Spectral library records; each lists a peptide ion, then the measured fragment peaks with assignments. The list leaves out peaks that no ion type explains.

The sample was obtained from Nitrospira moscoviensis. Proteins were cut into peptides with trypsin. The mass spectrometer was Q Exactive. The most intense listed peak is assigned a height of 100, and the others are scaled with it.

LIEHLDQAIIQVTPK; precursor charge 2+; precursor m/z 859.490
129.102	92 = y1-H2O
130.085	12 = y1-NH3
147.111	36 = y1
199.179	32 = a2
226.153	20 = y2-H2O
227.175	18 = b2
244.164	100 = y2
345.212	46 = y3
380.192	18 = int(IEH)
426.268	12 = y4-H2O
444.281	10 = y4
465.282	16 = a4
493.274	31 = b4
495.218	11 = int(EHLD)
572.340	22 = y5
681.885	12 = y12(2+)
682.386	18 = y12(2+)+i
685.431	16 = y6
721.378	16 = b6
849.441	11 = b7
920.485	51 = b8
1033.565	33 = b9
1034.566	35 = b9+i
1112.626	17 = y10
1146.647	23 = b10
Confidence: confident

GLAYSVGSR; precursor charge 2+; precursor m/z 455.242
72.081	31 = immonium V
86.097	85 = immonium L/I
112.087	10 = immonium R-NH3
136.075	58 = immonium Y
143.117	100 = a2
158.092	9 = y1-NH3
171.112	60 = b2
175.118	36 = y1
207.112	15 = int(AY-CO)
235.107	6 = int(AY)
242.148	18 = b3
302.143	10 = y3-NH3
319.169	13 = y3
418.241	9 = y4
505.270	42 = y5
668.334	26 = y6
739.368	27 = y7
Confidence: confident

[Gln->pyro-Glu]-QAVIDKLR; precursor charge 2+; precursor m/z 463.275
72.081	99 = immonium V
84.045	4 = a1
84.081	14 = immonium K-NH3
86.097	100 = immonium L/I
101.071	3 = immonium Q
155.081	12 = a2
175.118	20 = y1
183.076	20 = b2
201.123	10 = int(ID-CO)
229.117	6 = int(ID)
254.149	7 = a3
282.143	5 = b3
288.201	7 = y2
322.706	10 = y5(2+)
372.238	4 = y6(2+)
416.297	19 = y3
492.238	3 = b5-H2O
531.323	41 = y4
644.407	17 = y5
Confidence: confident